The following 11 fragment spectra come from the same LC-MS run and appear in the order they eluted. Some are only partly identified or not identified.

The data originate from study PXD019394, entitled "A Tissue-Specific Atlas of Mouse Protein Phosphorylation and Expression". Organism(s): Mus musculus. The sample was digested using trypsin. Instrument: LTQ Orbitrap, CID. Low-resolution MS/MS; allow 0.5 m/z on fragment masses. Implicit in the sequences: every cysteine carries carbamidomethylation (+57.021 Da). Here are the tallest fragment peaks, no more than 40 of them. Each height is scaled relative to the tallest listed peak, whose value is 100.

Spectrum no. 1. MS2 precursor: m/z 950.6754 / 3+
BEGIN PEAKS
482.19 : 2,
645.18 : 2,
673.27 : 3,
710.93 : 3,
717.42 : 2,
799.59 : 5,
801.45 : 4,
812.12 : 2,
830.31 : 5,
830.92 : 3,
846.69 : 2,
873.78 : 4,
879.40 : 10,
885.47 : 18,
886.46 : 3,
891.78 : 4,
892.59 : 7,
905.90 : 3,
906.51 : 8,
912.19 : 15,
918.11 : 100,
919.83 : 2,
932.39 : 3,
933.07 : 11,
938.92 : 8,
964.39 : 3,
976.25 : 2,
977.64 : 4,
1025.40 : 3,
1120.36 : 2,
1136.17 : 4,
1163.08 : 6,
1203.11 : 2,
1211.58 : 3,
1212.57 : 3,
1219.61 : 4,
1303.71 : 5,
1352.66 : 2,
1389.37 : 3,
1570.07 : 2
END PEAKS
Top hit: AKVEGSTGANCQEES[Phospho]EES[Phospho]GEES[Phospho]PAK (confidence 95%)
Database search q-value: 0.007; Protein: HIRA-interacting protein 3 (Hirip3, Q8BLH7); Taxon: Mus musculus; Neutral mass: 2849.004 Da
Fragment ions: 482.19 -> y4, 673.27 -> b7, 710.93 -> y12-H3PO4(2+), 801.45 -> b9, 830.31 -> b16-H3PO4(2+), 879.40 -> b16(2+) or y14-H2O(2+), 918.11 -> parent-H3PO4(3+), 964.39 -> y8, 976.25 -> y16-H3PO4(2+), 1025.40 -> y16(2+), 1120.36 -> b20(2+), 1136.17 -> b21-H3PO4(2+), 1163.08 -> y21-H3PO4(2+), 1219.61 -> b22-H3PO4(2+), 1303.71 -> b24-H3PO4(2+), 1389.37 -> y11

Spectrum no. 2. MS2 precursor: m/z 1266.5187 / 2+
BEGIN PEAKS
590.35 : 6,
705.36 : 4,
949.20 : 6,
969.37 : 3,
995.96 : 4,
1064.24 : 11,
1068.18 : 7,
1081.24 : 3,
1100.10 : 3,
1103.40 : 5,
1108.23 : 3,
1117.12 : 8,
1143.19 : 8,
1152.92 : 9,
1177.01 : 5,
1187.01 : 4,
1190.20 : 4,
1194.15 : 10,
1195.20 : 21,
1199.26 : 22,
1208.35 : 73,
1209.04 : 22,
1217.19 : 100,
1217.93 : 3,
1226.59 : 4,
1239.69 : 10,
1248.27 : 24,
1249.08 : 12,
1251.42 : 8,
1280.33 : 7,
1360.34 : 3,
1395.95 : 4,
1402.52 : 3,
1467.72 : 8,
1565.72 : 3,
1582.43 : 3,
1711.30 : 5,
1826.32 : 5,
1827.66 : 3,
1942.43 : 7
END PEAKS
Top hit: NLAKPGVTSTS[Phospho]DSEDEDDQEGEK as its M+1 isotope (confidence 60%) or NLAKPGVTS[Phospho]TSDSEDEDDQEGEK as its M+1 isotope (confidence 20%) or NLAKPGVTST[Phospho]SDSEDEDDQEGEK as its M+1 isotope (confidence 10%) or NLAKPGVT[Phospho]STSDSEDEDDQEGEK as its M+1 isotope (confidence 5%)
Localization is not certain.
Protein: PC4 and SFRS1-interacting protein (Psip1, Q99JF8); Taxon: Mus musculus; Neutral mass: 2531.023 Da (M+1 peak)
Fragment ions (best match): 590.35 -> y5, 705.36 -> y6, 949.20 -> y8, 969.37 -> b10, 1064.24 -> y9, 1103.40 -> y21-H3PO4(2+), 1117.12 -> y20(2+), 1152.92 -> y21(2+), 1209.04 -> y22(2+), 1217.19 -> parent-H3PO4(2+), 1251.42 -> b12, 1280.33 -> y11, 1467.72 -> b14, 1582.43 -> b15

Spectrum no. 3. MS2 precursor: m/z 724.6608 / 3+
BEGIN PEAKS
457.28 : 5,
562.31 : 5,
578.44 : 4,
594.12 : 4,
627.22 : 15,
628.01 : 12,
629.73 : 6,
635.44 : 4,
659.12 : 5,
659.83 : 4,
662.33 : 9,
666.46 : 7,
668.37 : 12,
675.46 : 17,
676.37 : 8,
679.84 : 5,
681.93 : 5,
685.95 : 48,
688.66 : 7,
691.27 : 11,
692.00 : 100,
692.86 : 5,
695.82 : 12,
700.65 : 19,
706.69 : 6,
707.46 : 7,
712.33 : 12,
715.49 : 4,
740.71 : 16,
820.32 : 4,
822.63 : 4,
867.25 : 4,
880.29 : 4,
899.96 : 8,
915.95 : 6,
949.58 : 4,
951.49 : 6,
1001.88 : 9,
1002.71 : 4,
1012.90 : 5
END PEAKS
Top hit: APTAALS[Phospho]PEPQDS[Phospho]KEDVKK as its M+1 isotope (confidence 98%)
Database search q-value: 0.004; Neutral mass: 2170.961 Da (M+1 peak)
Fragment ions: 627.22 -> y10(2+), 629.73 -> b12(2+), 668.37 -> y17(3+) or y18-H3PO4(3+), 691.27 -> b8-H3PO4 or y12-H3PO4(2+), 700.65 -> y18(3+), 740.71 -> y12(2+), 820.32 -> b9-H3PO4, 880.29 -> y14(2+), 915.95 -> y15(2+), 951.49 -> y16(2+), 1001.88 -> y17(2+) or y18-H3PO4(2+), 1012.90 -> b18(2+)

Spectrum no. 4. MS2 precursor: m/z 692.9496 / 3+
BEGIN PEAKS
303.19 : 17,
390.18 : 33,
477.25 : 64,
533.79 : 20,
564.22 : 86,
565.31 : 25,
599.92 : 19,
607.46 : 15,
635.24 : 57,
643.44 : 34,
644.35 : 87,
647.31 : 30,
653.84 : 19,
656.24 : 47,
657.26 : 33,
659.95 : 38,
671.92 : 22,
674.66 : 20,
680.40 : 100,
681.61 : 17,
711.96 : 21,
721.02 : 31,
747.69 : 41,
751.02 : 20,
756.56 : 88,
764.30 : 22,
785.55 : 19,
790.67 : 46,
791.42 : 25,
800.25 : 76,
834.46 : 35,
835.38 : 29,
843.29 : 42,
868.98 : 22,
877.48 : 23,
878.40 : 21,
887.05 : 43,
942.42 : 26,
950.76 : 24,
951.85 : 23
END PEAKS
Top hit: GGDRNS[Phospho]DDDSVLEASSSQR as its M+2 isotope (confidence 65%) or GGDRNSDDDS[Phospho]VLEASSSQR as its M+2 isotope (confidence 35%)
Localization is not certain.
Protein: Fibrosin-like 1 (Fbrsl1, E9Q9T0); Taxon: Mus musculus; Neutral mass: 2075.827 Da (M+2 peak)
Fragment ions (best match): 303.19 -> y2, 390.18 -> y3, 477.25 -> y4, 564.22 -> y5, 565.31 -> y5 iso1, 599.92 -> b11(2+), 607.46 -> b12-H3PO4(2+), 635.24 -> y6, 647.31 -> y12(2+) or b12-H2O(2+), 656.24 -> b12(2+), 659.95 -> parent-H3PO4(3+), 671.92 -> b13-H3PO4(2+), 711.96 -> b13-H2O(2+), 721.02 -> b13(2+), 751.02 -> b15-H3PO4(2+), 756.56 -> b14(2+), 764.30 -> y7, 800.25 -> b15(2+), 843.29 -> b16(2+), 877.48 -> y8, 887.05 -> b17(2+), 950.76 -> b18(2+)

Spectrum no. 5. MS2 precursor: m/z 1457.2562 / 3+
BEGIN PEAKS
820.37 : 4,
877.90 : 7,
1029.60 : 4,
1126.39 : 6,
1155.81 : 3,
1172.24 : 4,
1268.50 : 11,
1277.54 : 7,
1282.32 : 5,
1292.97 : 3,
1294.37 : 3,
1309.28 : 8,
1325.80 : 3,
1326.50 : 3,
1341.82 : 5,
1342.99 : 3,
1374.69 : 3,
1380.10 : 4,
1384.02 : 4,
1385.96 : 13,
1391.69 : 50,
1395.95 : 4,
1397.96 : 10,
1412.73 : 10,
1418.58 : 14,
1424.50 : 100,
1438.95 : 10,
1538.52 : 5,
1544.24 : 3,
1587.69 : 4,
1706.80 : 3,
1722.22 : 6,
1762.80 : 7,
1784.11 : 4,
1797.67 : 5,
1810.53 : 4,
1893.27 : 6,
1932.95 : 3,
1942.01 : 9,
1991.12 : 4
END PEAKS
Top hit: FTGYQTIQQQSSSETEGEGGNTADAS[Phospho]S[Phospho]EEEGDRVEDGKGK as its M+1 isotope (confidence 35%) or anything else (confidence 65%)
Neutral mass: 4368.747 Da (M+1 peak)
Fragment ions: 877.90 -> y16-H3PO4(2+), 1155.81 -> y21(2+), 1268.50 -> y24-H2O(2+) or y36-H3PO4(3+), 1277.54 -> y24(2+), 1292.97 -> y25-H3PO4(2+), 1412.73 -> b27-H3PO4(2+), 1424.50 -> parent-H3PO4(3+), 1538.52 -> y30-H3PO4(2+), 1544.24 -> y29(2+), 1587.69 -> y30(2+), 1706.80 -> y32-H2O(2+), 1797.67 -> b16-H2O, 1942.01 -> b36-H3PO4(2+) or y36-H2O(2+)

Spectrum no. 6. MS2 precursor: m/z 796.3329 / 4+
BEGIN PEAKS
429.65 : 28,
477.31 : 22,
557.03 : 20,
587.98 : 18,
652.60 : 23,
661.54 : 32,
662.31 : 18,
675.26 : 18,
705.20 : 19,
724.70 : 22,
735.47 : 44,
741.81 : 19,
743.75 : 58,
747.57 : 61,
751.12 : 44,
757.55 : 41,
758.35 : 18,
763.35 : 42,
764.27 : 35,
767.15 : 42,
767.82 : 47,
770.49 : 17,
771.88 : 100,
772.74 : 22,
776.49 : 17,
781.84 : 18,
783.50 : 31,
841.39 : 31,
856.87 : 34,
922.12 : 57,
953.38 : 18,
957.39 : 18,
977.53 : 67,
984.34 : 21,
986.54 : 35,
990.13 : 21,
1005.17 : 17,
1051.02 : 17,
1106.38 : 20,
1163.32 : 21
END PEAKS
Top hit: NVRS[Phospho]DVSDQEEDEESERCPVSINLS[Phospho]K as its M+1 isotope (confidence 35%) or NVRS[Phospho]DVSDQEEDEESERCPVS[Phospho]INLSK as its M+1 isotope (confidence 20%) or NVRS[Phospho]DVSDQEEDEES[Phospho]ERCPVSINLSK as its M+1 isotope (confidence 10%) or NVRSDVS[Phospho]DQEEDEESERCPVSINLS[Phospho]K as its M+1 isotope (confidence 10%) or anything else (confidence 25%)
Localization is not certain.
Neutral mass: 3181.302 Da (M+1 peak)
Fragment ions (best match): 477.31 -> b8(2+), 557.03 -> b10-H3PO4(2+), 735.47 -> y12(2+), 743.75 -> y18(3+) or b13-H3PO4(2+), 751.12 -> b6 or y13-H3PO4(2+), 771.88 -> parent-H3PO4(4+), 783.50 -> b13-H2O(2+), 856.87 -> b14(2+), 922.12 -> y15(2+), 953.38 -> b8, 986.54 -> y16(2+), 990.13 -> y24(3+), 1051.02 -> y17(2+)

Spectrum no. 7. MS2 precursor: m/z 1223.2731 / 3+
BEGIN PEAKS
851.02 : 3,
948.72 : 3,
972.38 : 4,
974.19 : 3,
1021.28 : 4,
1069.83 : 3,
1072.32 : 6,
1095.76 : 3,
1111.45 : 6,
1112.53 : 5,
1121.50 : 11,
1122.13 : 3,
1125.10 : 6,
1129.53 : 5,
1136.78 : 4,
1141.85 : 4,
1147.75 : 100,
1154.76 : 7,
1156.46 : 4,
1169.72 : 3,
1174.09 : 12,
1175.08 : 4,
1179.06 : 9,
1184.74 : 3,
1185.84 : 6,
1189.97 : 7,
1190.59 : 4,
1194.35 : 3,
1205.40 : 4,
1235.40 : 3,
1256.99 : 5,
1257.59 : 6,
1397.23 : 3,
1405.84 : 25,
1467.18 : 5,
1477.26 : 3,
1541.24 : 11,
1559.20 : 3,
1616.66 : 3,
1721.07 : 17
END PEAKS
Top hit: ILPSSACQPSLGVDSNPEDGEQSLLTDQQSIPKR as its M+1 isotope (confidence 85%) or anything else (confidence 15%)
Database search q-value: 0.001; Protein: PAS domain-containing serine/threonine-protein kinase (Pask, Q8CEE6); Taxon: Mus musculus; Neutral mass: 3666.797 Da (M+1 peak)
Fragment ions: 1021.28 -> y18(2+), 1121.50 -> y20(2+), 1136.78 -> b11-H2O, 1147.75 -> y32(3+), 1154.76 -> b11, 1179.06 -> y21(2+), 1185.84 -> y10, 1405.84 -> y26(2+), 1721.07 -> y32(2+)

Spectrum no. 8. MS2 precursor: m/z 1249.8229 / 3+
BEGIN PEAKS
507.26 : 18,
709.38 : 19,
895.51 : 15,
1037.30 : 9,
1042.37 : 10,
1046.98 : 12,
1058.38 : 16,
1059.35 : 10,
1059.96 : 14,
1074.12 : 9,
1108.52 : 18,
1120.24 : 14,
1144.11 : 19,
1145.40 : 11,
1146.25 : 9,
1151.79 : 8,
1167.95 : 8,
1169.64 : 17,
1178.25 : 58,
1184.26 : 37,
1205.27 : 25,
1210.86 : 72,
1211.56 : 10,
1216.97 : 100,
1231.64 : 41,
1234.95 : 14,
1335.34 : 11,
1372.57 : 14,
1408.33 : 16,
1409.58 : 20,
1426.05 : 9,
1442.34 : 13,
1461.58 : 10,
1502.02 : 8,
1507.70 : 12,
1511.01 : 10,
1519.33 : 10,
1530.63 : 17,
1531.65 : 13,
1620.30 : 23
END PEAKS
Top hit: KRS[Phospho]SS[Phospho]EDDDLDVESDFDDASINSYSVSDGSTSR as its M+2 isotope (confidence 25%) or KRSS[Phospho]S[Phospho]EDDDLDVESDFDDASINSYSVSDGSTSR as its M+2 isotope (confidence 25%) or KRS[Phospho]S[Phospho]SEDDDLDVESDFDDASINSYSVSDGSTSR as its M+2 isotope (confidence 25%) or KRS[Phospho]SSEDDDLDVES[Phospho]DFDDASINSYSVSDGSTSR as its M+2 isotope (confidence 5%) or anything else (confidence 20%)
Localization is not certain.
Neutral mass: 3746.447 Da (M+2 peak)
Fragment ions (best match): 507.26 -> y5, 709.38 -> y7, 895.51 -> y9, 1037.30 -> a8, 1058.38 -> y10, 1059.35 -> y10 iso1, 1108.52 -> b18(2+), 1120.24 -> y21(2+), 1144.11 -> b19(2+), 1145.40 -> y11, 1146.25 -> y11 iso1, 1169.64 -> y22(2+), 1178.25 -> b20-H2O(2+), 1216.97 -> parent-H3PO4(3+), 1234.95 -> b21-H2O(2+), 1372.57 -> y13, 1408.33 -> b11, 1409.58 -> b12-H3PO4, 1426.05 -> b24(2+), 1507.70 -> b12, 1519.33 -> b26(2+), 1530.63 -> y15, 1531.65 -> y15 iso1, 1620.30 -> b28(2+)

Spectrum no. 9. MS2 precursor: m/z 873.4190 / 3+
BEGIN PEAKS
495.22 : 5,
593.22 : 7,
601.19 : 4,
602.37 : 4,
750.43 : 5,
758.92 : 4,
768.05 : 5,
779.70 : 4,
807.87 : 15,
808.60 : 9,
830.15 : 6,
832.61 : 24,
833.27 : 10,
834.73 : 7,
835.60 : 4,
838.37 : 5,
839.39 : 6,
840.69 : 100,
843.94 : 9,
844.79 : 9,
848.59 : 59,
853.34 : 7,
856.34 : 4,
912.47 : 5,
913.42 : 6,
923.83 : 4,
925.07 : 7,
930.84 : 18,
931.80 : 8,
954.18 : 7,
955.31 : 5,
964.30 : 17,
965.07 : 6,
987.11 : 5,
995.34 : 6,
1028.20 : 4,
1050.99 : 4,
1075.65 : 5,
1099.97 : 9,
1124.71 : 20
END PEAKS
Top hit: LPAHPFLGPLSAPVHEPPS[Phospho]PGS[Phospho]PR as its M+1 isotope (confidence 85%) or anything else (confidence 15%)
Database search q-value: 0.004; Protein: Proto-oncogene FRAT1 (Frat1, P70339); Taxon: Mus musculus; Neutral mass: 2617.235 Da (M+1 peak)
Fragment ions: 495.22 -> y5-H3PO4, 593.22 -> y5, 768.05 -> b15(2+), 832.61 -> b16(2+), 833.27 -> b8, 840.69 -> parent-H3PO4(3+), 843.94 -> y16-H3PO4(2+), 844.79 -> y15(2+), 856.34 -> y8-H3PO4, 954.18 -> y8, 955.31 -> y8 iso1, 964.30 -> b19-H3PO4(2+), 1050.99 -> y20-H3PO4(2+), 1099.97 -> y20(2+), 1124.71 -> b22-H3PO4(2+)

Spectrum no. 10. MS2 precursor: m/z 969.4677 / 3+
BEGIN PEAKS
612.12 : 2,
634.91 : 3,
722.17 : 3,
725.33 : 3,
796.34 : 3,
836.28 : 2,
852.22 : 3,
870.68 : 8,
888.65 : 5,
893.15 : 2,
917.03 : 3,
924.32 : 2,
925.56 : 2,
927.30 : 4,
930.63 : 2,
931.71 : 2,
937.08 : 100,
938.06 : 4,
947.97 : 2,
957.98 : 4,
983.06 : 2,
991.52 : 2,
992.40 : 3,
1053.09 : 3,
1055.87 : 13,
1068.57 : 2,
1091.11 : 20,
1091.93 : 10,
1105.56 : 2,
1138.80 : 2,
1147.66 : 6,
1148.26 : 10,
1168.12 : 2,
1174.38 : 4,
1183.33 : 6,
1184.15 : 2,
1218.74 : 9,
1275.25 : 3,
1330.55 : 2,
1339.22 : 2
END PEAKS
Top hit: VEQIAAIAQELNELDYYDSHNVNTR as its M+1 isotope (confidence 80%) or VEQIAAIAQ[Deamidated]ELNELDYYDSHNVNTR (confidence 5%) or anything else (confidence 15%)
Protein: Alpha-actinin-4 (Actn4, P57780); Taxon: Mus musculus; Neutral mass: 2905.381 Da (M+1 peak)
Fragment ions (best match): 612.12 -> b6, 634.91 -> y10(2+), 725.33 -> b7, 796.34 -> b8, 870.68 -> y14(2+), 991.52 -> y16(2+), 1055.87 -> y17(2+), 1091.11 -> y18(2+), 1105.56 -> y9, 1147.66 -> y19(2+), 1218.74 -> y21(2+), 1275.25 -> y22(2+)

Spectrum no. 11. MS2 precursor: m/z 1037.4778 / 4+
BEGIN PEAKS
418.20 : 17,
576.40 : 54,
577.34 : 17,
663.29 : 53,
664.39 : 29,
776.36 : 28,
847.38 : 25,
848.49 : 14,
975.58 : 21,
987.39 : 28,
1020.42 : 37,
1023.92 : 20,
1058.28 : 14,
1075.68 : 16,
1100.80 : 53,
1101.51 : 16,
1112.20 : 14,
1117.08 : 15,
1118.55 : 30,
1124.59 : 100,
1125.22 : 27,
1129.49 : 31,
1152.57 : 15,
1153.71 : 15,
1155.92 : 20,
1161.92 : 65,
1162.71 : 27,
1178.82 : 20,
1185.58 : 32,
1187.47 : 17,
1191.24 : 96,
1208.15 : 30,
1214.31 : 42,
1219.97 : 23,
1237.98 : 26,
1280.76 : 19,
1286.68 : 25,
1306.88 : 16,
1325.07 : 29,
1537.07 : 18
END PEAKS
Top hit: AASEQQADASGGDS[Phospho]PKDESKPPYSYAQLIVQAISSAQDR as its M+1 isotope (confidence 35%) or AASEQQADASGGDS[Phospho]PKDESKPPYSYAQ[Deamidated]LIVQAISSAQDR (confidence 15%) or AAS[Phospho]EQQADASGGDSPKDESKPPYSYAQLIVQAISSAQDR as its M+1 isotope (confidence 15%) or AASEQQADAS[Phospho]GGDSPKDESKPPYSYAQLIVQAISSAQDR as its M+1 isotope (confidence 10%) or anything else (confidence 25%)
Neutral mass: 4145.882 Da (M+1 peak)
Fragment ions (best match): 418.20 -> y3, 576.40 -> y5, 577.34 -> y5 iso1, 663.29 -> y6, 664.39 -> y6 iso1, 776.36 -> y7, 847.38 -> y8, 975.58 -> y9, 987.39 -> b28(3+), 1020.42 -> b20(2+), 1100.80 -> b31(3+), 1124.59 -> b32(3+), 1129.49 -> b33-H3PO4(3+), 1152.57 -> y21-H2O(2+), 1161.92 -> y21(2+) or b33(3+), 1187.47 -> b35-H3PO4(3+) or y11, 1191.24 -> b34(3+), 1219.97 -> b35(3+)